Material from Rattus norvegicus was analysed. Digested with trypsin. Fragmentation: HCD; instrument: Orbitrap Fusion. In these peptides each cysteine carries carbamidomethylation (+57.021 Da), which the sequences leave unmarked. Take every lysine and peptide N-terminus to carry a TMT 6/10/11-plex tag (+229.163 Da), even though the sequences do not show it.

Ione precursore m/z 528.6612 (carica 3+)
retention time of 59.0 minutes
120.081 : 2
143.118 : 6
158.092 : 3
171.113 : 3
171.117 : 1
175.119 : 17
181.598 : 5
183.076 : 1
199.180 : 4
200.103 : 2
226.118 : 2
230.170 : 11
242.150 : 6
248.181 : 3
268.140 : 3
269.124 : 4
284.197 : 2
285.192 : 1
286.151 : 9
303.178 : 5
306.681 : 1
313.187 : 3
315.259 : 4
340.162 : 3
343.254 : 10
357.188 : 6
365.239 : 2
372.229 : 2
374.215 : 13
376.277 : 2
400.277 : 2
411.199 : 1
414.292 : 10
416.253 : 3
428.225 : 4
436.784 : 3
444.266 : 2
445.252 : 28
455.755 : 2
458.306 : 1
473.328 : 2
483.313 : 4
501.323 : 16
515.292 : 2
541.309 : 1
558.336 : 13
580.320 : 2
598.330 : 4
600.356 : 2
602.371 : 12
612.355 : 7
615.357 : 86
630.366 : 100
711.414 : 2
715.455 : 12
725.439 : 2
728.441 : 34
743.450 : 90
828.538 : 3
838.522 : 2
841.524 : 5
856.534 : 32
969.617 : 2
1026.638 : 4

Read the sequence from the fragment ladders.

The precursor, m/z 528.6612 with charge state 3+, has neutral mass 1582.962 Da.

Reading the y ions from the C-terminus, with water plus a proton (19.018) as the start:
y1 175.119: +156.101 = R
y2 303.178: +128.059 = Q
y3 374.215: +71.037 = A
y4 445.252: +71.037 = A
y5 558.336: +113.084 = L/I
y6 615.357: +57.021 = G
y7 728.441: +113.084 = L/I
y8 841.524: +113.083 = L/I
Gap between the last y ion and the whole peptide (MH+): 742.45 = an open gap

b ladder from the N-terminus, baseline proton = 1.007:
b1 343.254: +342.247 = L/I with the terminal +229.16
b2 414.292: +71.038 = A
b3 501.323: +87.031 = S
b4 630.366: +129.043 = E
b5 743.450: +113.084 = L/I
b6 856.534: +113.084 = L/I
b7 969.617: +113.083 = L/I
b8 1026.638: +57.021 = G

Match = LASELLLGLAAQR, mass (calc.) = 1582.961 Da. The steps do not tell L from I, so the letters chosen there are not shown by the ladders.

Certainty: 0.99
Explained peaks:
internal-LG-CO: 143.118
y1-NH3: 158.092
internal-LG: 171.113
y1: 175.119
internal-AQ: 200.103
tag ion: 230.170
internal-GLA: 242.150
internal-LLG: 284.197
y2-NH3: 286.151
y2: 303.178
internal-GLAA: 313.187
a1: 315.259
b1: 343.254
y3-NH3: 357.188
y3: 374.215
b2: 414.292
y4-NH3: 428.225
y4: 445.252
a3: 473.328
b3-H2O: 483.313
b3: 501.323
y5-NH3: 541.309
y5: 558.336
y6-NH3: 598.330
a4: 602.371
b4-H2O: 612.355
y6: 615.357
b4: 630.366
y7-NH3: 711.414
a5: 715.455
b5-H2O: 725.439
y7: 728.441
b5: 743.450
a6: 828.538
b6-H2O: 838.522
y8: 841.524
b6: 856.534
b7: 969.617
b8: 1026.638